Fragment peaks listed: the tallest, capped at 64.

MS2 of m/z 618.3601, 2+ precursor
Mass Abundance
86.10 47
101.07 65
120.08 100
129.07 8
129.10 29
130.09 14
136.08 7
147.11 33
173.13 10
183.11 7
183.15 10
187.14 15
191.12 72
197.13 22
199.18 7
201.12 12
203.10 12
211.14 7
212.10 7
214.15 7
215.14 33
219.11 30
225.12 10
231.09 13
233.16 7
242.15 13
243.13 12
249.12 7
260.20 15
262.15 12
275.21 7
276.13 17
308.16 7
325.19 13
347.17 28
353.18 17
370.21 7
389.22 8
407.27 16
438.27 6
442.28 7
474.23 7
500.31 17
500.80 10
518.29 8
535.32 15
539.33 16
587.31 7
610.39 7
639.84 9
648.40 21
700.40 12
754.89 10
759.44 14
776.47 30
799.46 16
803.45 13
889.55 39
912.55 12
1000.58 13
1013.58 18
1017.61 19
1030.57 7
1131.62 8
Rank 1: AFQIQLQFLK
Conf.: 0.99
Other candidates: none close
Mods: none | Calculated monoisotopic mass: 1234.7074 Da | Intensity explained: 60%
Fragment matches:
Imm-L/I	86.10
Imm-Q	101.07
Imm-F	120.08
y1-18	129.10
y1-17	130.09
y1	147.11
a2	191.12
QI-28 internal	214.15
b2	219.11
QI internal	242.15
y2	260.20
FQ internal	276.13
b3	347.17
QIQ internal	370.21
FQI internal	389.22
y3	407.27
y4-17	518.29
y4	535.32
y5	648.40
y6-17	759.44
y6	776.47
y7	889.55
y8-17	1000.58
y8	1017.61

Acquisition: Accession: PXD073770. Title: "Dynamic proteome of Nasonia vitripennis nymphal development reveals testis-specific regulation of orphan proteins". The origin of the sample is Nasonia vitripennis. Digestion was done with trypsin. Spectra were acquired on Q Exactive HF.